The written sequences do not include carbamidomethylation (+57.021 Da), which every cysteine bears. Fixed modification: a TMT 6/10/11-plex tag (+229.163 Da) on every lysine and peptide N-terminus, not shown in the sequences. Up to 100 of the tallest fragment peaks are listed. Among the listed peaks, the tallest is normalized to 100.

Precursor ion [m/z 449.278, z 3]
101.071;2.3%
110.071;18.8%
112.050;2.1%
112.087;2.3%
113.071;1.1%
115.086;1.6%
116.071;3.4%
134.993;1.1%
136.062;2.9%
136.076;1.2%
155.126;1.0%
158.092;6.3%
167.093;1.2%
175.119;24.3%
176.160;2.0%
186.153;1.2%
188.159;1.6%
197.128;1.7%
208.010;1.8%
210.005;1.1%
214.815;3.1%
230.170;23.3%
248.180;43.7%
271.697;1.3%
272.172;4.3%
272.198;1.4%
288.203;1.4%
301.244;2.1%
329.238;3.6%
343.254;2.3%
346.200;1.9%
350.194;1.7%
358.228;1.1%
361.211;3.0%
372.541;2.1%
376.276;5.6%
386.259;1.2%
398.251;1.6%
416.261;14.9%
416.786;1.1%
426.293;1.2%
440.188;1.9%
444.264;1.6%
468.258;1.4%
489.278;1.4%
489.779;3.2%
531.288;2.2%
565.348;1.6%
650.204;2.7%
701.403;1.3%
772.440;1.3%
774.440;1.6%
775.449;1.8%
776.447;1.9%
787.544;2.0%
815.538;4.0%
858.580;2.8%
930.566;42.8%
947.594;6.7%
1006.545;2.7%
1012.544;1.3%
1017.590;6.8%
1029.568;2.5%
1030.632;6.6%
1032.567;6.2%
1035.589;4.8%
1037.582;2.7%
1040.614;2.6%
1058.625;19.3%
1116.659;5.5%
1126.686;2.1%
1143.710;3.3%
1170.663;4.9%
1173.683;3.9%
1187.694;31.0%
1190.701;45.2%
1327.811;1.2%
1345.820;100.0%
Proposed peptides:
1. VKEDQIR (confidence 0.95)
Mods: only the fixed ones
Formula: C53[13C]8H106N14[15N]2O17
Monoisotopic mass: 1344.8131 Da
Matched intensity: 50%
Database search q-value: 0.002
Organism: Homo sapiens
Fragment annotation:
101.071: Q immonium
112.087: R-17 immonium
158.092: y1-17
175.119: y1
230.170: cleaved tag
288.203: y2
301.244: a1
329.238: b1
398.251: y3-18
416.261: y3
531.288: y4
787.544: a3
815.538: b3
930.566: b4
1017.590: y6
1030.632: a5
1040.614: b5-18
1058.625: b5
1345.820: parent

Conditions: The sample material stems from Homo sapiens. Digestion of the proteins employed trypsin. Which instrument? Q Exactive HF-X. These are deconvoluted peaks, so an ion of higher charge, the precursor included, can appear at its 1+ m/z.